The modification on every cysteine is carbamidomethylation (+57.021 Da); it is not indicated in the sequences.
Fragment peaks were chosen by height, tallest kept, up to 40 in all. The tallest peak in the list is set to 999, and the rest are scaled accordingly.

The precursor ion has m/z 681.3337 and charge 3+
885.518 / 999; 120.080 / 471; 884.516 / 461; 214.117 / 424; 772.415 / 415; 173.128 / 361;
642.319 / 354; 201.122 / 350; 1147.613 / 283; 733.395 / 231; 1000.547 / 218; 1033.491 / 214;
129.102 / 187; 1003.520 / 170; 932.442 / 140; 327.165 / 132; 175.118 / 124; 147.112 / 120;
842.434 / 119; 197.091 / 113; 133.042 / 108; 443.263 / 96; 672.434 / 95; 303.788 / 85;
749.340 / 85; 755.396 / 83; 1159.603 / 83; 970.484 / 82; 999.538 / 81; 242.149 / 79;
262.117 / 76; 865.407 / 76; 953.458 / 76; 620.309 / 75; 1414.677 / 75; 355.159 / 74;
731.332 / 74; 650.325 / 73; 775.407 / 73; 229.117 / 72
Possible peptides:
- ESGVFSAAFITCPNLETAK (probable)
Modifications: only the fixed ones; Molecular formula: C90H140N22O30S; Monoisotopic mass: 2040.9826 Da; Mass error: -1.6 ppm; Explained intensity: 31%; Cleavages seen: 5 of 18; From protein: Protein CutA homolog (LOC116297729, A0A6P8I2X6); Residues: 29-47; Residues the ladder does not order: E1-A8, F9-I10, P13-A18
Fragment matches: y1 = 147.112, y7 = 772.415, y8 = 932.442, y9 = 1033.491, b8 = 749.340, y1-H2O = 129.102, y2-NH3 = 201.122, y7-NH3 = 755.396, b4-H2O = 355.159, b8-H2O = 731.332, imm F = 120.080, imm C(cam) = 133.042

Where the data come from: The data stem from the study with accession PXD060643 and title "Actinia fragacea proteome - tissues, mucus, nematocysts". The sample analysed here came from Actinia fragacea. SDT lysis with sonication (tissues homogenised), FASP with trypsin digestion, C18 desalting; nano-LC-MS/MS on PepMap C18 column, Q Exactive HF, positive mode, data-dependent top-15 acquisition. Sample details: extract: SDT buffer protein extract, trypsin digest. The enzyme used for digestion was trypsin. For these measurements the instrument was Q Exactive HF and fragmentation was done by HCD.